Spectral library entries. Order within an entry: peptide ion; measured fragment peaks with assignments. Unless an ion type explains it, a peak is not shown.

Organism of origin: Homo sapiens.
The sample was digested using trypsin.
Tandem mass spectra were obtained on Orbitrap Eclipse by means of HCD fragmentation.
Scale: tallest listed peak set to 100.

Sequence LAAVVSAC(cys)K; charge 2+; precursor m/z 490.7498
84.08	95	imm(K-NH3)
86.10	50	imm(L/I)
129.10	100	y1-H2O+
130.09	49	y1-NH3+
147.11	54	y1+
157.13	64	a2+
185.13	79	b2+
256.17	39	b3+
369.13	24	y2+
440.17	21	y3+
527.20	64	y4+
626.27	69	y5+
725.34	19	y6+
796.37	38	y7+
Confidence in the match: 0.90

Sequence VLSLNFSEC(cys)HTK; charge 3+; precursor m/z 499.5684
110.07	15	imm(H)
120.08	21	imm(F)
129.10	5	y1-H2O+
147.11	3	y1+
185.17	100	a2+
213.16	29	b2+
248.16	5	y2+
315.17	9	SLN internal
385.22	6	y3+
485.69	3	y7++
534.20	5	y8-NH3++
542.72	10	y8++
599.26	4	y9++
607.24	12	y4+
625.27	3	b10++
633.76	4	y10-H2O++
634.27	4	y10-NH3++
642.78	12	y10++
690.80	3	y11-NH3++
699.32	4	y11++
736.28	15	y5+
805.31	6	y6-H2O+
823.31	50	y6+
970.39	24	y7+
1067.40	6	y8-NH3+
1084.43	22	y8+
Confidence in the match: 0.90